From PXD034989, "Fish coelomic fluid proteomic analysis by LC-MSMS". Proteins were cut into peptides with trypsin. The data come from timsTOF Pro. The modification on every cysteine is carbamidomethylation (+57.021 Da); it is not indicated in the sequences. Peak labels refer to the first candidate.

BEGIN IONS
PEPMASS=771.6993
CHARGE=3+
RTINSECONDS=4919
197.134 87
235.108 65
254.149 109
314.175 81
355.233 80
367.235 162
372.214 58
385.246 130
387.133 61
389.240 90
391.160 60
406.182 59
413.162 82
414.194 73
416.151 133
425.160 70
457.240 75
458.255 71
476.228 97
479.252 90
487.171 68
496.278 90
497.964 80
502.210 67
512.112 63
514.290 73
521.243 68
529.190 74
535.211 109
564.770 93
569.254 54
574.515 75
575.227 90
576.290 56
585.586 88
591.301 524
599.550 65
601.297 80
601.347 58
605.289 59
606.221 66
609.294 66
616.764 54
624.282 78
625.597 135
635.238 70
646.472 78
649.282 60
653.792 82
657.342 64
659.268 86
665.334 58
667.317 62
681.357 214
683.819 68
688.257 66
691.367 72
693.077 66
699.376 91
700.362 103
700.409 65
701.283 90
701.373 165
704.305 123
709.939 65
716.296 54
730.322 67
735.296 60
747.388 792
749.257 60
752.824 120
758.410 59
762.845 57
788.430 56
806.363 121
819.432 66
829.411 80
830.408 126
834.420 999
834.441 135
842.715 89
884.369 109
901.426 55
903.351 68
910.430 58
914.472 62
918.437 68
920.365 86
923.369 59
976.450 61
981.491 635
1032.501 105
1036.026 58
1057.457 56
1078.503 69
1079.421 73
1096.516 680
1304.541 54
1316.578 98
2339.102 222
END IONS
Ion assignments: {"y3 +EIK": 389.240, "y5 +SD": 591.301, "y7 +GV": 747.388, "y8 +S": 834.420, "y9 +F": 981.491, "y10 +D": 1096.516, "b5": 514.290, "b7 +NA": 699.376, "b10 +FAD": 1032.501, "y3-NH3": 372.214, "y10-H2O": 1078.503, "b5-H2O": 496.278, "b7-H2O": 681.357, "b8-NH3": 829.411, "internal LGIT": 385.246}
Hits:
1) ELGITNAFADNADFSGVSDEIK, probability 0.90
Modified residues: none
Monoisotopic mass: 2312.0808 Da
Matched intensity: 41%
Cleavages seen: 9 of 21
Protein match: Serpin family A member 4 (LOC116046957, A0A8C9YKM6)
Protein positions: 319-340